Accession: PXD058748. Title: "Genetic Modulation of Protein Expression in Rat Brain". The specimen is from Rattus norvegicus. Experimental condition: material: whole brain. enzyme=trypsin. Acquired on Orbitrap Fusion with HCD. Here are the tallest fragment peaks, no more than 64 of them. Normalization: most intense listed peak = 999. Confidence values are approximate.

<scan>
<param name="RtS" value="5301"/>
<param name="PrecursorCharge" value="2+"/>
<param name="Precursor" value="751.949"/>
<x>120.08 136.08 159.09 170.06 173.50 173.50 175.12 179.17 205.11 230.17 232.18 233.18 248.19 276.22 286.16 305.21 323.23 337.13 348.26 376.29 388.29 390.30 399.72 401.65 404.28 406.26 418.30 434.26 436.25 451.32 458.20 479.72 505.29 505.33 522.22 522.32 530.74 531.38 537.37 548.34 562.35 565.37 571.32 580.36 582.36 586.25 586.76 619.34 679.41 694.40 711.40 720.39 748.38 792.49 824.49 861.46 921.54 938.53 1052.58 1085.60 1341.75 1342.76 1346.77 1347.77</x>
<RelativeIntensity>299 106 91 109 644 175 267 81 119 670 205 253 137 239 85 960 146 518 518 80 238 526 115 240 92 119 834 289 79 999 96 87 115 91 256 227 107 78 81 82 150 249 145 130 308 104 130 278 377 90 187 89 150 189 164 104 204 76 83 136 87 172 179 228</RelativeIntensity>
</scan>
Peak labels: 451.32 (y1) | 580.36 (y2) | 711.40 (y3) | 824.49 (y4) | 938.53 (y5) | 1085.60 (y6) | 418.30 (b1) | 565.37 (b2) | 679.41 (b3) | 792.49 (b4) | 1052.58 (b6) | 562.35 (y2-H2O) | 390.30 (a1) | 537.37 (a2) | 120.08 (F immonium) | 305.21 (cleaved tag)
Best candidate: (tmtpro)-IFNLMEK(tmtpro) (0.99)
PTMs: a TMTpro tag on the N-terminus and a TMTpro tag on K7
Elemental formula: C57[13C]14H117N11[15N]4O17S
Theoretical neutral mass: 1501.8824 Da
Protein match: Regulator of G-protein signaling 4 (Rgs4, P49799)
Protein's organism: Rattus norvegicus
Neutral mass: 1501.883 Da